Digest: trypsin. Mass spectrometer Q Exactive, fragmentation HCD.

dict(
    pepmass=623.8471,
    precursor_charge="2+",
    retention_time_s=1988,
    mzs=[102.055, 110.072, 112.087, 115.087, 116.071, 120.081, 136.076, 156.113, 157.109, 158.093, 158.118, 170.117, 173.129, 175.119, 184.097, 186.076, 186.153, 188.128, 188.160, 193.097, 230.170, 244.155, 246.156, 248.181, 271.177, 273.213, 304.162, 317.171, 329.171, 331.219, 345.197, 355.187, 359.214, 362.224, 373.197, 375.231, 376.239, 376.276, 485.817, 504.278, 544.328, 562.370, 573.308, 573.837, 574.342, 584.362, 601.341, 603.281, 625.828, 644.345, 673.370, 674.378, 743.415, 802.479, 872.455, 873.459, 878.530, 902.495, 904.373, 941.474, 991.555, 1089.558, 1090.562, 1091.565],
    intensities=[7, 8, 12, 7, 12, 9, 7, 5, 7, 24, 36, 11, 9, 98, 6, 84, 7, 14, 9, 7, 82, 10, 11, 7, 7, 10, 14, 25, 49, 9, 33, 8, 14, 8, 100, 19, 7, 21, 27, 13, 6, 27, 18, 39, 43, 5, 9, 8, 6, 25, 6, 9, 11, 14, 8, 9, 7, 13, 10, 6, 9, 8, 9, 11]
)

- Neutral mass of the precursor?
  From (m/z − 1.00728) × 2 we get 1245.680 Da.

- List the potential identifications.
  (tmt)-DK(succ)AVESLR [high, 90%]

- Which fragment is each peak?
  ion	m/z
y1	175.12
whole tag	230.17
b1	345.20
b3	644.35
y1-NH3	158.09
y3	375.23
b2	573.31
y7	902.50
y4	504.28
R-NH3 immonium	112.09
b4	743.42
y6	674.38
b5	872.46
E immonium	102.06
y1-H2O	157.11
y2-NH3	271.18
b6-H2O	941.47